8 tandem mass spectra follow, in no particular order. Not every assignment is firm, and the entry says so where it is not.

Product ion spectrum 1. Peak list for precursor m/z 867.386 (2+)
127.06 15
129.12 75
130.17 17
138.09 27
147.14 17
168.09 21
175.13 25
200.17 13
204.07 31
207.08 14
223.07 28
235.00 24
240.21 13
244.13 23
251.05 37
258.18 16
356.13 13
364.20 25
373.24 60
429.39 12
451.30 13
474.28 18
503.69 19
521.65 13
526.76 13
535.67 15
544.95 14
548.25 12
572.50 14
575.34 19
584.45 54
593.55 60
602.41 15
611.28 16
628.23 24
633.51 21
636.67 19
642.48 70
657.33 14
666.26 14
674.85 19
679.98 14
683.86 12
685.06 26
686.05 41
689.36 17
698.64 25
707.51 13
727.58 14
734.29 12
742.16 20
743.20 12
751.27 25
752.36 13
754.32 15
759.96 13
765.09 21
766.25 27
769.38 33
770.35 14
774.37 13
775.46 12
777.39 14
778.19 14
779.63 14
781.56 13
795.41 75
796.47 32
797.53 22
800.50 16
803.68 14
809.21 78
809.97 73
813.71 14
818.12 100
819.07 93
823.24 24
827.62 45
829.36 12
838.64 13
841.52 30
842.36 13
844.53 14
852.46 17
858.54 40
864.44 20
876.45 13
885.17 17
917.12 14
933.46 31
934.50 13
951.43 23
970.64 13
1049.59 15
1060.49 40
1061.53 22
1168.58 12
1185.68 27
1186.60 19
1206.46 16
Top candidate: SYISPHSS(+79.97)PSHTPTR (confidence 90%) / SYISPHS(+79.97)SPSHTPTR (confidence 5%)
Annotated peaks (first sequence):
  175.13 y1
  223.07 a2
  251.05 b2
  258.18 y2-H2O
  356.13 y3-NH3
  364.20 b3
  373.24 y3
  451.30 b4
  474.28 y4
  548.25 b5
  593.55 y11-H3PO4 2+ or y10 2+
  611.28 y5
  642.48 y11 2+
  657.33 a6
  686.05 y12 2+
  754.32 b7-H2O
  795.41 y7
  796.47 y7 13C
  818.12 parent-H3PO4 2+
  841.52 b8-H3PO4
  842.36 b8-H3PO4 13C
  858.54 parent-H2O 2+
  864.44 y8-H3PO4
  951.43 y9-H3PO4
  1049.59 y9
  1185.68 y11-H3PO4

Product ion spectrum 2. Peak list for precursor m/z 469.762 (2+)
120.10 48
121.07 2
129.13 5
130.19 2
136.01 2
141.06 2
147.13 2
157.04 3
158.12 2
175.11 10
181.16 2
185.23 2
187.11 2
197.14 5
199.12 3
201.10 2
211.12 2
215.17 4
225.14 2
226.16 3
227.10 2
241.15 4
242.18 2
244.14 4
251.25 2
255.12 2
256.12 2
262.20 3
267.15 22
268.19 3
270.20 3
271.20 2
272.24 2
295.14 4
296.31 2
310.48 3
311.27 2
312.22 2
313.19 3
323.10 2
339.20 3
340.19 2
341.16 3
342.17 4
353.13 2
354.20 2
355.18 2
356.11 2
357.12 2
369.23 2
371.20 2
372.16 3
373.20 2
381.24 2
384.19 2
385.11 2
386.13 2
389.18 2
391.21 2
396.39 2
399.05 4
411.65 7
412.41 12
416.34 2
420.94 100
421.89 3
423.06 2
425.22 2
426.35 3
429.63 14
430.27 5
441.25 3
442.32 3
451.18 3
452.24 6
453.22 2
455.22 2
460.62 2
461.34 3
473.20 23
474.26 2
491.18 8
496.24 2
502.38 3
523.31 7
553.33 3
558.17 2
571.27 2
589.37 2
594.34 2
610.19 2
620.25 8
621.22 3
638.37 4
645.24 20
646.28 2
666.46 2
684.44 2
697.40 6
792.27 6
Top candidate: RLS(+79.97)LTLR (confidence 55%) / RLSLT(+79.97)LR (confidence 40%)
Annotated peaks (first sequence):
  129.13 a1
  175.11 y1
  339.20 b3-H3PO4
  420.94 parent-H3PO4 2+
  452.24 b4-H3PO4
  453.22 b4-H3PO4 13C
  502.38 y4
  553.33 b5-H3PO4
  571.27 y5-H3PO4
  666.46 b6-H3PO4
  684.44 y6-H3PO4

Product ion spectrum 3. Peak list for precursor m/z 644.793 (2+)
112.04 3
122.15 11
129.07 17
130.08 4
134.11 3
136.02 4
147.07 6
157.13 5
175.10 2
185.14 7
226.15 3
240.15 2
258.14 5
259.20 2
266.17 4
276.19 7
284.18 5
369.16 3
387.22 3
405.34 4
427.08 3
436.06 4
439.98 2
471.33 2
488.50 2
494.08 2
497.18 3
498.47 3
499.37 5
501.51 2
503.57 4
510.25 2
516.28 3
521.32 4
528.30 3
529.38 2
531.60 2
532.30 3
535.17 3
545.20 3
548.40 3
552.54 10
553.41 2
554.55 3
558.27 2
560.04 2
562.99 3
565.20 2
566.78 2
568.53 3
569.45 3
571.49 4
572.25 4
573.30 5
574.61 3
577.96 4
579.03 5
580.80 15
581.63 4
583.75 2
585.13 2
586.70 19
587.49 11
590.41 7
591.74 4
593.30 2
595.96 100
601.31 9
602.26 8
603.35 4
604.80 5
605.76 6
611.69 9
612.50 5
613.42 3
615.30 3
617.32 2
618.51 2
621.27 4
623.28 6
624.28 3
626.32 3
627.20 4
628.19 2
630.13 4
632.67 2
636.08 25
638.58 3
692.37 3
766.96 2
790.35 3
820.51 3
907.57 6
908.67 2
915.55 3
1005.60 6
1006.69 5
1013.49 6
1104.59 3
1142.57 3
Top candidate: APYS(+79.97)PTTSKEK (confidence 35%) / NHHNSS(+79.97)KKEK (confidence 10%)
Annotated peaks (first sequence):
  129.07 y1-H2O
  136.02 imm(Y)
  147.07 y1
  258.14 y2-H2O
  276.19 y2
  595.96 parent-H3PO4 2+
  636.08 parent-H2O 2+
  915.55 b9-H3PO4
  1013.49 b9
  1142.57 b10

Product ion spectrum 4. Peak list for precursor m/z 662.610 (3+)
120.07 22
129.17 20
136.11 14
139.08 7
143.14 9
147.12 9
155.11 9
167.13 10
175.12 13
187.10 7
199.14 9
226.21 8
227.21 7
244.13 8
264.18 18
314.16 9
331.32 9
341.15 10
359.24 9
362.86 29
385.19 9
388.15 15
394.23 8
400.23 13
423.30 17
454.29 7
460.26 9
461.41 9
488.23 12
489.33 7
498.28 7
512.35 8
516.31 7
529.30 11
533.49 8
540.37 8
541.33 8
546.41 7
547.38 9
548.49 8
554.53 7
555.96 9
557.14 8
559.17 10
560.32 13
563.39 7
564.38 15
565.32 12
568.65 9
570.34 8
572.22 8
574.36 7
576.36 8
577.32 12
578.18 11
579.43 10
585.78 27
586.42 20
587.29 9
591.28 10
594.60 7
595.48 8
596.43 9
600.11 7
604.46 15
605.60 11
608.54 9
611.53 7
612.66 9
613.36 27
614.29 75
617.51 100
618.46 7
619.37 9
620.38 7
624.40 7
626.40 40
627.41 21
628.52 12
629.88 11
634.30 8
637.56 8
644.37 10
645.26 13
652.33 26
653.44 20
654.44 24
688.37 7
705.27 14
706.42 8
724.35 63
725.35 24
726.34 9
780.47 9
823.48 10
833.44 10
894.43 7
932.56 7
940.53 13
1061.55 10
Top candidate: ENDFAQSGQDAVPES(+79.97)PSK (confidence 75%) / ENDFAQSGQDAVPESPS(+79.97)K (confidence 25%)
Annotated peaks (first sequence):
  120.07 imm(F)
  129.17 y1-H2O
  147.12 y1
  226.21 b2-H2O
  244.13 b2
  331.32 y3
  341.15 b3-H2O
  359.24 b3
  362.86 y6 2+
  400.23 y4-H3PO4
  488.23 b4-H2O
  498.28 y4
  529.30 y5-H3PO4
  559.17 b5-H2O
  560.32 b5-NH3 or y10-H2O 2+
  577.32 b5
  626.40 y6-H3PO4
  688.37 b6-NH3
  705.27 b6 or y13 2+
  724.35 y6
  823.48 y7
  894.43 y8

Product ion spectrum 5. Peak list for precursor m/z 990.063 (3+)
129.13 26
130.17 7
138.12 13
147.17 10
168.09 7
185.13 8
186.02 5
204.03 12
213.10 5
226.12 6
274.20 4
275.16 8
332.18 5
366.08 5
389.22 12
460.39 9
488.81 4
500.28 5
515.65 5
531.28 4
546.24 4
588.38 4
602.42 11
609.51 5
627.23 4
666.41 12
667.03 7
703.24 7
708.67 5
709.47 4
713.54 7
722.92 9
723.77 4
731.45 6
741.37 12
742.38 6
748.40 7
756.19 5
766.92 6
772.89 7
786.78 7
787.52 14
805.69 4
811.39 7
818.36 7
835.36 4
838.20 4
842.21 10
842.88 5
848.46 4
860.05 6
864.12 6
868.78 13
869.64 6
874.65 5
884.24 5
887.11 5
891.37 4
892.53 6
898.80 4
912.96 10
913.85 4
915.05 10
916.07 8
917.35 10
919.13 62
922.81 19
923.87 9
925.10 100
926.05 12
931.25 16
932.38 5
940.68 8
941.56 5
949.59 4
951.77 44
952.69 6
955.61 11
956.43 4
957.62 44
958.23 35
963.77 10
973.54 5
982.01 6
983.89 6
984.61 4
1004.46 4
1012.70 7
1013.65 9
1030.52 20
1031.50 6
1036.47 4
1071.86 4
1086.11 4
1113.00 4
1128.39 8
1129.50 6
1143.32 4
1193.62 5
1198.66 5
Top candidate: LVEDERS(+79.97)DREET(+79.97)ESSEGEEAAAGGGAK (confidence 40%) / LVEDERS(+79.97)DREETES(+79.97)SEGEEAAAGGGAK (confidence 20%) / LVEDERSDREET(+79.97)ES(+79.97)SEGEEAAAGGGAK (confidence 10%) / LVEDERSDREETES(+79.97)S(+79.97)EGEEAAAGGGAK (confidence 10%)
Annotated peaks (first sequence):
  129.13 y1-H2O
  138.12 y3 2+
  147.17 y1
  185.13 a2
  213.10 b2
  275.16 y3
  332.18 y4
  389.22 y5
  460.39 y6
  531.28 y7
  602.42 y8
  666.41 y15-H2O 2+
  731.45 y9
  811.39 b7-H3PO4
  891.37 b7-H2O
  912.96 b15-H3PO4 2+
  917.35 y11
  957.62 parent-H3PO4 3+
  1030.52 y20 2+

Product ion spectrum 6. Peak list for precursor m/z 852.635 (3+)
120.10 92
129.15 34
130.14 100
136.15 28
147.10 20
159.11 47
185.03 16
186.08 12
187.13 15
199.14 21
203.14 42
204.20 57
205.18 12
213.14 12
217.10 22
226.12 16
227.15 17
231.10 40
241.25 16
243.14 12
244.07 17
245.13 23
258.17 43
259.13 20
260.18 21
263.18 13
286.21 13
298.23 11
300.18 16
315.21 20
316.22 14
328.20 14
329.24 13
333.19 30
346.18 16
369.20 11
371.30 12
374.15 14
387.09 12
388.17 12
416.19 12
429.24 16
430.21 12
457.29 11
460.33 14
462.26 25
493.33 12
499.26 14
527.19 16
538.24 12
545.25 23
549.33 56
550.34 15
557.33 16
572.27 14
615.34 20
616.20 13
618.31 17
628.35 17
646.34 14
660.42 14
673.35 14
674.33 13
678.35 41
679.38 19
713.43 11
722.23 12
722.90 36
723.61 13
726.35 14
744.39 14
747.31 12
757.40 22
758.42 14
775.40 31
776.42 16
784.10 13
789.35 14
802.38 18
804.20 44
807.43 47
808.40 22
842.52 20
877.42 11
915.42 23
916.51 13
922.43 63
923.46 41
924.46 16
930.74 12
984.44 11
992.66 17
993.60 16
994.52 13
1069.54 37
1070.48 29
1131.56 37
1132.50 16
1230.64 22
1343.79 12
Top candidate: TEDGGWEWS(+79.97)DDEFDEESEEGK (confidence 99%)
Annotated peaks:
  120.10 imm(F)
  129.15 y1-H2O
  130.14 y1-NH3
  147.10 y1
  159.11 imm(W)
  187.13 y2-NH3
  203.14 a2
  204.20 y2
  213.14 b2-H2O
  231.10 b2
  315.21 y3-H2O
  328.20 b3-H2O
  333.19 y3
  346.18 b3
  462.26 y4
  549.33 y5
  550.34 y5 13C
  618.31 a6
  646.34 b6
  678.35 y6
  679.38 y6 13C
  744.39 b12 2+
  747.31 a7
  775.40 b7
  776.42 b7 13C
  789.35 y7-H2O or y13-H2O 2+
  807.43 y7
  808.40 y7 13C
  842.52 y14-H3PO4 2+
  922.43 y8
  923.46 y8 13C
  1069.54 y9
  1070.48 y9 13C

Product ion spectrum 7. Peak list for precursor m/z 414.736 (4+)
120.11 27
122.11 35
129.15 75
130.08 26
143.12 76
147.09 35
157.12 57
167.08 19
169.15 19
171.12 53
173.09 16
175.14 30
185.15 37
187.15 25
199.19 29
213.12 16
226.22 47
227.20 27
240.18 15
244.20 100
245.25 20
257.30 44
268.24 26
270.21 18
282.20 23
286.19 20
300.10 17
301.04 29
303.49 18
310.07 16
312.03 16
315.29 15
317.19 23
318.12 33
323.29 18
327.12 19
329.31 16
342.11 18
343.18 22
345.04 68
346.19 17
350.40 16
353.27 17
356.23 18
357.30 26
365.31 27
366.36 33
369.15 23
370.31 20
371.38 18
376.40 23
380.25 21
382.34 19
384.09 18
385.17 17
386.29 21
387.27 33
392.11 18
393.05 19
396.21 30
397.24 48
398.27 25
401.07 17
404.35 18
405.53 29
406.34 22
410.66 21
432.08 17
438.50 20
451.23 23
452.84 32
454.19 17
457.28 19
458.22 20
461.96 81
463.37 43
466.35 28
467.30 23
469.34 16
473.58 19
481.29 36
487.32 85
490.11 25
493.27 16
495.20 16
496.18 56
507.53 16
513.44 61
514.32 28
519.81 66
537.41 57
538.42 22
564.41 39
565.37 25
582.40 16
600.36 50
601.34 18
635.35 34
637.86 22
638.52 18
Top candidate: VAIIRT(+79.97)PPKSPATPK (confidence 98%)
Annotated peaks:
  129.15 y1-H2O
  143.12 a2
  147.09 y1
  171.12 b2
  244.20 y2
  397.24 b4
  461.96 y9 2+
  513.44 y5
  514.32 y5 13C
  600.36 y6
  601.34 y6 13C

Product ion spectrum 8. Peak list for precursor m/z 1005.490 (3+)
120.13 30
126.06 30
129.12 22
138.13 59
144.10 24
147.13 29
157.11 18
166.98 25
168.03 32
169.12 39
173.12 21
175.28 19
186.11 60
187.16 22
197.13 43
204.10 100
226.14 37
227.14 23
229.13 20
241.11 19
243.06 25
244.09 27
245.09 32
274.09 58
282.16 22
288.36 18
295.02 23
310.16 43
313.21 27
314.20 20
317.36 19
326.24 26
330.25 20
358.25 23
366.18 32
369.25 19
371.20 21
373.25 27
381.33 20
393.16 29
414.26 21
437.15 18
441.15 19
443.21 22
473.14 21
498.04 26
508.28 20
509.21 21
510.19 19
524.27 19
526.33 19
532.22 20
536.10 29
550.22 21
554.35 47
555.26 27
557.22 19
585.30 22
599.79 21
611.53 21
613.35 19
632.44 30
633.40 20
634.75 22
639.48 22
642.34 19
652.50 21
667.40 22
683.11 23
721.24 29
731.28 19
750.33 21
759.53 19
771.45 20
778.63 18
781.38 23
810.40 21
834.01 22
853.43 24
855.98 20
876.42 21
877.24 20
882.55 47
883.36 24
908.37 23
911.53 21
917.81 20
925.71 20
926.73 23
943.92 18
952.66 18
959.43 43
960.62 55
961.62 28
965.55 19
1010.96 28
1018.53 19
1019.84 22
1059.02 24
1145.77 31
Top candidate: EDLPVITIDPASPQS(+79.97)PESVDLVNEELK (confidence 80%) / EDLPVITIDPASPQSPES(+79.97)VDLVNEELK (confidence 10%) / EDLPVITIDPAS(+79.97)PQSPESVDLVNEELK (confidence 5%)
Annotated peaks (first sequence):
  129.12 y1-H2O
  147.13 y1
  245.09 b2
  330.25 a3
  358.25 b3
  366.18 y6 2+
  554.35 b5
  632.44 y5
  667.40 b6
  731.28 y6
  834.01 y14 2+
  882.55 y15 2+
  959.43 y8
  1145.77 y10

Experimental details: Material from Homo sapiens was analysed. Which instrument? Orbitrap Fusion Lumos. MS2 resolution: low (0.5 m/z tolerance).